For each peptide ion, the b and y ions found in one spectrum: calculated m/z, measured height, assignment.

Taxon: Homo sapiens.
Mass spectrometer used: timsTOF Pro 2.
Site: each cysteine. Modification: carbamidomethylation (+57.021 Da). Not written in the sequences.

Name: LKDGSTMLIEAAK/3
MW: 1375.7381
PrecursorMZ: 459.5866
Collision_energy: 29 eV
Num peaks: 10
218.150 64 y2
418.230 66 y4
482.263 55 y9 2+
531.314 100 y5
602.314 60 b6
644.398 67 y6
733.355 78 b7
775.438 45 y7
846.439 61 b8
876.486 45 y8

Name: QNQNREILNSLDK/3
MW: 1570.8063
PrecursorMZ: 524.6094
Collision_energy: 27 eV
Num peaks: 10
345.195 52 y6 2+
401.737 61 y7 2+
442.223 40 b7 2+
462.256 22 y4
576.299 78 y5
641.311 38 b5
689.383 100 y6
770.354 39 b6
802.467 51 y7
883.438 35 b7

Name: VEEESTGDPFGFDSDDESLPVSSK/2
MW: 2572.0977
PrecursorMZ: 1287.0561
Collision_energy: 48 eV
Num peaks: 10
321.177 85 y3
487.203 100 b4
517.298 86 y5
717.414 67 y7
732.305 97 b7
847.332 54 b8
961.484 47 y9
1091.453 65 b10
1163.543 92 y11
1278.570 62 y12

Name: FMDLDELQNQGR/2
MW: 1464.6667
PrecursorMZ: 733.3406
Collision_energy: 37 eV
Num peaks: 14
279.116 64 b2
360.199 34 y3
394.143 100 b3
474.242 31 y4
602.300 88 y5
622.254 47 b5
715.385 43 y6
751.297 39 b6
844.427 33 y7
864.381 29 b7
959.454 18 y8
1072.538 28 y9
1187.565 35 y10
1234.541 28 b10

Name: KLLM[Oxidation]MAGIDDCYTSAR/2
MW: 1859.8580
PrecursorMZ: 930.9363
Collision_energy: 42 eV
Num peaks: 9
502.306 92 b4
633.346 89 b5
704.383 64 b6
757.330 62 y6
872.357 67 y7
989.516 10 b9
1100.468 67 y9
1104.543 100 b10
1157.489 47 y10

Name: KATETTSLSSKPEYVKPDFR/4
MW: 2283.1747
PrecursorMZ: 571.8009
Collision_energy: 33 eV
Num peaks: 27
200.139 26 b2
322.187 100 y2
430.230 14 b4
437.214 29 y3
527.272 30 y8 2+
531.277 25 b5
534.267 83 y4
575.798 33 y9 2+
616.330 22 b12 2+
639.846 51 y10 2+
662.362 50 y5
680.851 2 b13 2+
683.362 45 y11 2+
719.357 13 b7
726.878 72 y12 2+
761.430 34 y6
762.383 12 b14 2+
783.420 27 y13 2+
826.936 21 y14 2+
832.441 24 b8
877.460 45 y15 2+
919.473 32 b9
924.494 10 y7
927.983 34 y16 2+
1006.505 20 b10
1053.536 19 y8
1150.589 24 y9

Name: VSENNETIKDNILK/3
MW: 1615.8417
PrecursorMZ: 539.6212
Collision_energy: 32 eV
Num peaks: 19
260.197 59 y2
373.281 68 y3
472.792 65 y8 2+
487.324 39 y4
544.236 46 b5
594.335 50 y10 2+
602.351 73 y5
651.357 42 y11 2+
679.333 69 b12 2+
715.878 66 y12 2+
730.446 56 y6
759.394 100 y13 2+
843.530 35 y7
944.578 42 y8
1073.620 33 y9
1130.532 19 b10
1187.663 18 y10
1301.706 12 y11
1357.659 25 b12

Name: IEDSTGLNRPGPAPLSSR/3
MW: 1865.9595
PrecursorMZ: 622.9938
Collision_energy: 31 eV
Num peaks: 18
243.134 64 b2
349.183 67 y3
358.161 68 b3
441.246 82 y9 2+
445.193 64 b4
519.296 73 y10 2+
546.241 41 b5
559.320 43 y5
576.318 55 y11 2+
630.357 59 y6
632.860 59 y12 2+
661.370 78 y13 2+
711.894 31 y14 2+
727.410 22 y7
755.410 100 y15 2+
812.924 78 y16 2+
877.445 80 y17 2+
881.484 32 y9